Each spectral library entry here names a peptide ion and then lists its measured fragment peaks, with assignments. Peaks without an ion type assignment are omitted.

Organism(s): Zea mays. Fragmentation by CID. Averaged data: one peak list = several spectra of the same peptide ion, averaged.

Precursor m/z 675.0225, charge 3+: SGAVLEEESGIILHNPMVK
346.1190  11 internal EES
474.2675  12 y4
588.3073  36 y5
604.8274  22 y11++
724.8769  10 y13-H2O++
725.3649  32 y6
733.8709  75 y13++
789.8872  11 y14-NH3++
798.3991  44 y14++
798.8996  48 y14++ isotope
838.4446  40 y7
854.9364  100 y15++
904.4694  13 y16++
939.9974  18 y17++
951.5303  34 y8
How sure: 99%

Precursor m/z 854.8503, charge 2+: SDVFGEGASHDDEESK
302.1294  37 b3
449.1946  18 b4
492.2220  22 y4
506.2150  20 b5
607.2490  32 y5
617.2474  15 b6-H2O
630.7416  41 y12++
635.2571  28 b6
692.2788  14 b7
704.2761  100 y13++
722.2725  37 y6
753.8103  58 y14++
763.3133  23 b8
845.8315  51 p-H2O++
859.3288  35 y7
946.3608  58 y8
1017.3964  22 y9
1074.4176  68 y10
1102.4298  14 b11
1203.4594  17 y11
1260.4796  51 y12
1407.5474  13 y13
How sure: 99%

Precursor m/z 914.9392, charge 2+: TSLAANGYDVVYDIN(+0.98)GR
284.1561  28 b3-H2O
302.1641  16 b3
347.1620  36 y3
373.2012  35 b4
426.2229  29 b5-H2O
444.2376  27 b5
460.2431  26 y4
541.2611  13 b6-NH3
558.2767  22 b6
575.2686  47 y5
598.2740  17 b7-NH3
615.2999  20 b7
738.3295  100 y6
760.3440  13 b8-H2O
761.3325  16 b8-NH3
764.3474  16 y14++
778.3612  25 b8
820.8921  17 y15++
821.3919  29 y15++ isotope
821.8803  17 y15++ 2nd isotope
837.3988  76 y7
893.3980  15 b9
905.9188  15 p-H2O++
906.4177  49 p-NH3++
936.4681  28 y8
992.4547  25 b10
1051.4957  62 y9
1091.5187  15 b11
1214.5535  26 y10
1271.5750  27 y11
1385.6202  25 y12
How sure: 99%